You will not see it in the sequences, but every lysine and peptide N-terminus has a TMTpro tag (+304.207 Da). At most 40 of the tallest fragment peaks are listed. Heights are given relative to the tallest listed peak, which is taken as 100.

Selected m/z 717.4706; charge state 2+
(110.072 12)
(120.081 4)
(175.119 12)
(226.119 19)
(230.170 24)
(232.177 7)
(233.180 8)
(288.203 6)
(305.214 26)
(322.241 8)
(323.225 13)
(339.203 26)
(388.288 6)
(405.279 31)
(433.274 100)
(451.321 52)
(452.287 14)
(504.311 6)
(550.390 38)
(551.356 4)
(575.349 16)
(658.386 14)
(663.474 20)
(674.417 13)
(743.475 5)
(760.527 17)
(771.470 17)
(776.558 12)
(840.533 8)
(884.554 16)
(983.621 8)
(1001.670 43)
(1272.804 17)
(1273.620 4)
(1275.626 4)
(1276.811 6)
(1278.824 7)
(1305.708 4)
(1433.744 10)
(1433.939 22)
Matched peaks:
* 433.274 = b1
* 451.321 = y1
* 1001.670 = y6
* 550.390 = y2
* 405.279 = a1
* 339.203 = internal PQL
* 305.214 = whole tag
* 1433.939 = prec
* 663.474 = y3
* 226.119 = internal PQ
* 771.470 = b4
* 884.554 = b5
* 452.287 = internal PQLI
* 658.386 = b3
* 776.558 = y4
* 983.621 = b6
* 743.475 = a4
* 551.356 = internal PQLIV
Peptide candidates: {"QPQLIVK": "60%", "QAAVPLVK": "10%"}
Another sequence also explains some of the peaks.
Neutral mass: 1432.927 Da

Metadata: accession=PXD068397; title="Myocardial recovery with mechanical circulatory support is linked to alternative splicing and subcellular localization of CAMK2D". Sample origin: Homo sapiens. Peptides were generated by digestion with trypsin. Measurements were performed with Q Exactive HF-X as the instrument. Peaks come from MaxQuant's processed lists, in which most multiply charged fragments are given as 1+.